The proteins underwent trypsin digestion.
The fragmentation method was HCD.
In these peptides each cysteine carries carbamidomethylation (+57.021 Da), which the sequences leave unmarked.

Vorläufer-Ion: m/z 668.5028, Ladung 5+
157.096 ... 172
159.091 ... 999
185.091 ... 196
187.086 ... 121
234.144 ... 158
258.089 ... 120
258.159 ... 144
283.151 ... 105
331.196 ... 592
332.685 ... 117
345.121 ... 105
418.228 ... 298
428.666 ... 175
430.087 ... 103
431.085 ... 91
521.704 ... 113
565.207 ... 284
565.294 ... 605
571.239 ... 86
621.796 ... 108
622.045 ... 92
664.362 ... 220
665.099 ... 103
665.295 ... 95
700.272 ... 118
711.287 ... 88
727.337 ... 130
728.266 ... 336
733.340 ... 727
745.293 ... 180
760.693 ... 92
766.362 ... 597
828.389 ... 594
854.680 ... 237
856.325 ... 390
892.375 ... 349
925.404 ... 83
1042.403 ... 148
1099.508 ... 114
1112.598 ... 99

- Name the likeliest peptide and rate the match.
  SPCYGYQWVSEEHEEAHHTAYLVFSPSK
Conf.: very strong

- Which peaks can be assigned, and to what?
  157.10	a2+
159.09	immonium W
185.09	b2+
234.14	y2+
258.09	internal PC
283.15	y5++
331.20	y3+
332.69	y6++
345.12	b3+
418.23	y4+
565.21	b5+
565.29	y5+
664.36	y6+
665.10	parent-NH3^5
665.30	parent-NH3^5 isotope
700.27	a6+
728.27	b6+
733.34	y19+++
766.36	y20+++
828.39	y21+++
854.68	b21+++
856.33	b7+
892.38	b22+++
925.40	b23+++
1042.40	b8+
1099.51	y19++
1112.60	y10+

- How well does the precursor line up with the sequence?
  Theoretical m/z 668.5028; mass error 0.0 ppm.

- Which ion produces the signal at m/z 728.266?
  The peak at m/z 728.266 is assigned to b6+, which represents the first 6 residues (SPCYGY), charge 1+.

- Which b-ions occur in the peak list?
  b2, b3, b5, b6, b7, b8, b21, b22 and b23.

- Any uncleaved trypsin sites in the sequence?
  Missed sites: 0.